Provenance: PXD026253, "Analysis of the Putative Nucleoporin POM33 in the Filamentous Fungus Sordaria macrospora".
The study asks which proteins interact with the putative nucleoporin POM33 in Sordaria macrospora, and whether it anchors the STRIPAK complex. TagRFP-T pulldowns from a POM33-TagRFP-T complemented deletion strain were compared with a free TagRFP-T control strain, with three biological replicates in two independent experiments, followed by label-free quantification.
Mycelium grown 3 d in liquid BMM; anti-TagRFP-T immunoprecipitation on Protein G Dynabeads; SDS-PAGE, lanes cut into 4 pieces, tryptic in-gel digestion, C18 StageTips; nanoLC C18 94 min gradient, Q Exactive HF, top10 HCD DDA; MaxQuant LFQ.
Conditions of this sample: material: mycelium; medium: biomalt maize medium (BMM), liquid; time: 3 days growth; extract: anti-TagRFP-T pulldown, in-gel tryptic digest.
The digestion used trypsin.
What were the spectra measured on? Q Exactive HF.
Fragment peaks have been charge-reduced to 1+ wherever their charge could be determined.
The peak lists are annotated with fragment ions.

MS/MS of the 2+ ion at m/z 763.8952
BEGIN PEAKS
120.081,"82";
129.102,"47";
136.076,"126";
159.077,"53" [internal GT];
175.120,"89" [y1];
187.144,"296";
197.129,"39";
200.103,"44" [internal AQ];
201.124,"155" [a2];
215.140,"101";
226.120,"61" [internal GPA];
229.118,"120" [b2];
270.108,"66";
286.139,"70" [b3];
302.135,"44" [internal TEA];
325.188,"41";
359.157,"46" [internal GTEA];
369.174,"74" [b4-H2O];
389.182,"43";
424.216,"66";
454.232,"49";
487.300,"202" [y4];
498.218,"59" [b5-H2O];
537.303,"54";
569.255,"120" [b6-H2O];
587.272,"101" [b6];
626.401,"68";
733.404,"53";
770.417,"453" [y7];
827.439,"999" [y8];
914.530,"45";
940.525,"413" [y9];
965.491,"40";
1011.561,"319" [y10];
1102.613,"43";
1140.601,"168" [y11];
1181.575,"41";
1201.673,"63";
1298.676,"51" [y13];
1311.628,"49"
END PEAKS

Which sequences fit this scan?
{"DLGTEALGPADAQLR": "99%"}

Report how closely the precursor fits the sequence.
Calculation gives m/z 763.8941, hence an error of +1.4 ppm.

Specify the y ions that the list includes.
y1, y4, y7, y8, y9, y10, y11 and y13.

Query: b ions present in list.
b2, b3 and b6.

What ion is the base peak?
That peak, m/z 827.439, is y8: the last 8 residues (GPADAQLR), charge 1+.